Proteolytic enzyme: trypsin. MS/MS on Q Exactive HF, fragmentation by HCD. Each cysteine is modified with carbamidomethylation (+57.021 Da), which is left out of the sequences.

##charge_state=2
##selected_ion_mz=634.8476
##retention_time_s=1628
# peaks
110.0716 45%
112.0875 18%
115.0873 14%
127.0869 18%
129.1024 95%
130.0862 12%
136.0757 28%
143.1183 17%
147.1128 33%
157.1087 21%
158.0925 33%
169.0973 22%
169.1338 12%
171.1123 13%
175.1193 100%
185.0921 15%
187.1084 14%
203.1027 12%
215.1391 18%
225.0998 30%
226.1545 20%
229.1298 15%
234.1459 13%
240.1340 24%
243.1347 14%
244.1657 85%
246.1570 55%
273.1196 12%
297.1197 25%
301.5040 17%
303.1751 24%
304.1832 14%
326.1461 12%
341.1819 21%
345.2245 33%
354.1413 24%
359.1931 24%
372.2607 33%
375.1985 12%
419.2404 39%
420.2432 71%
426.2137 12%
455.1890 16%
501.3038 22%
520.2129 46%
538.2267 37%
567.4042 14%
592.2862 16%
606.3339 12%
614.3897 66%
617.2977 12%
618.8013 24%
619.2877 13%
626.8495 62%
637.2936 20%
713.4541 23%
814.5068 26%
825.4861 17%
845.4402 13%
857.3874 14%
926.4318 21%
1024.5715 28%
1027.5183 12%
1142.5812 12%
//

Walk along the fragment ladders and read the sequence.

The precursor ion at m/z 634.8476 carries charge 2+, so its neutral mass is 1267.681 Da.

The y series is read from the C-terminus and starts from water plus a proton (19.018):
y1 147.1128: +128.0950 = K
y2 244.1657: +97.0529 = P
y3 372.2607: +128.0950 = K
y4 501.3038: +129.0431 = E
y5 614.3897: +113.0859 = L/I
y6 713.4541: +99.0644 = V
y7 814.5068: +101.0527 = T
Delta mass, final y ion to intact peptide (MH+): 454.18 = an unread stretch

Start at 1.007 (a proton) and follow the b series from the N-terminus:
b 297.1197: +296.1124 = an unread stretch
b 354.1413: +57.0216 = G
b 455.1890: +101.0477 = T

These singly charged ions give only part of the sequence: [gap 296.1124]GTTVLEKPK. L is written for L/I.

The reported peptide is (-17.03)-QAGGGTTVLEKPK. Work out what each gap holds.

(-17.03)-QAGG weighs 296.112, for the gap of 296.1124.
Total: 1267.677 Da calculated, 1267.681 Da from the precursor.

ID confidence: 0.99
Peak labels: {"y1+": 147.1128, "y2+": 244.1657, "y3+": 372.2607, "y4+": 501.3038, "y5+": 614.3897, "y6+": 713.4541, "y7+": 814.5068, "b4+": 297.1197, "b5+": 354.1413, "b6+": 455.1890, "y1-H2O+": 129.1024, "y1-NH3+": 130.0862, "y2-H2O+": 226.1545, "b7-H2O+": 538.2267, "b8-H2O+": 637.2936, "a5+": 326.1461, "int GGGT": 273.1196, "int GTTV": 359.1931}